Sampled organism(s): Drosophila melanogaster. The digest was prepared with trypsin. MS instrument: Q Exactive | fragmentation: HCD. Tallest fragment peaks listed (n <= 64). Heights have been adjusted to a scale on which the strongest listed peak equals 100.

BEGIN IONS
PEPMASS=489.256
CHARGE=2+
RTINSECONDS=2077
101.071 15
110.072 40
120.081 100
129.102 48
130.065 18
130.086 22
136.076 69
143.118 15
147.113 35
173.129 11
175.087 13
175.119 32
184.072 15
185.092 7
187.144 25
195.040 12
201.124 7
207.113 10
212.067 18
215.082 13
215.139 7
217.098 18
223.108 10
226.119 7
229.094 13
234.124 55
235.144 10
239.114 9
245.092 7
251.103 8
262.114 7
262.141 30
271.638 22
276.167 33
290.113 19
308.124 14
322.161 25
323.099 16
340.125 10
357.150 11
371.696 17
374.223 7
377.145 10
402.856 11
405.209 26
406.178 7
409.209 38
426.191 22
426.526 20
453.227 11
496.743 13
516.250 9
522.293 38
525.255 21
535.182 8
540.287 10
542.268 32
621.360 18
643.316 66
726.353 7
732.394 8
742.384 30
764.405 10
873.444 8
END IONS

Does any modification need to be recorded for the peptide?
No, there is none to report.

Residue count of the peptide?
Its length is 8 residues.

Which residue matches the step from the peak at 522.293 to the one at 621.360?
Here the gap is 99.067, a match for valine (V) with its residue mass of 99.068.

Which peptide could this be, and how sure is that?
NNQVLFDK [99%]

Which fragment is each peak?
  120.081 Imm-F
  129.102 y(1)-H2O+
  522.293 y(4)+
  409.209 y(3)+
  147.113 y(1)+
  262.141 y(2)+
  130.086 y(1)-NH3+
  621.360 y(5)+
  212.067 b(2)-NH3+
  101.071 Imm-Q
  229.094 b(2)+
  357.150 b(3)+
  340.125 b(3)-NH3+
  732.394 y(6)-NH3+

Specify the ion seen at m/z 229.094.
m/z 229.094 = b(2)+; the first 2 residues (NN), charge 1+.

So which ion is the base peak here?
For m/z 120.081, the assignment is Imm-F: the immonium ion of phenylalanine.